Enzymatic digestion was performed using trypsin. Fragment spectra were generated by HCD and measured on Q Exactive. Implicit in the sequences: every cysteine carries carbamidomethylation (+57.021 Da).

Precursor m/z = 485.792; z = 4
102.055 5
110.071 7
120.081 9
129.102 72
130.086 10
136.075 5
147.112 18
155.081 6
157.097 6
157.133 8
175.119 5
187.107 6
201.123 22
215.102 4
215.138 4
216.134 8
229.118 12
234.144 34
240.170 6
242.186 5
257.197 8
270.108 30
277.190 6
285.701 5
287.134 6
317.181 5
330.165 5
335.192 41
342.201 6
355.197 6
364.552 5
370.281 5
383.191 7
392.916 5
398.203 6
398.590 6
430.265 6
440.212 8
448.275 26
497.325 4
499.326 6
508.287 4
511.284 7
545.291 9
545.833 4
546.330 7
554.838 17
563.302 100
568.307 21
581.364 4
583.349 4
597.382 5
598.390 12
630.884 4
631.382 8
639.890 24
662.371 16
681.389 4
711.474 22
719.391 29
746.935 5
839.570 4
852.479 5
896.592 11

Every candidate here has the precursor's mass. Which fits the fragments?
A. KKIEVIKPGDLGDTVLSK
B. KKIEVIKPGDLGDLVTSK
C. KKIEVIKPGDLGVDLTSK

Candidate C.

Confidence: very strong, 99%
Labelled peaks: imm E = 102.055; b2^2 = 129.102; y1-17 = 130.086; y1 = 147.112; int. PG = 155.081; int. GV = 157.097; int. VD-28 = 187.107; int. EV-28 = 201.123; int. VD = 215.102; int. LT = 215.138; y2-18 = 216.134; int. EV = 229.118; y2 = 234.144; b2-17 = 240.170; int. KI = 242.186; b2 = 257.197; int. PGD = 270.108; y3-18 = 317.181; int. DLT = 330.165; y3 = 335.192; int. IEV = 342.201; b3 = 370.281; int. PGDL = 383.191; int. KPGD = 398.203; y4-18 = 430.265; int. PGDLG = 440.212; y4 = 448.275; b9^2 = 497.325; b4 = 499.326; y5-18 = 545.291; b10-18^2 = 545.833; b10-17^2 = 546.330; b10^2 = 554.838; y5 = 563.302; b5-17 = 581.364; b5 = 598.390; b12-18^2 = 630.884; b12-17^2 = 631.382; b12^2 = 639.890; y6 = 662.371; b6 = 711.474; y7 = 719.391; b14^2 = 746.935; b7 = 839.570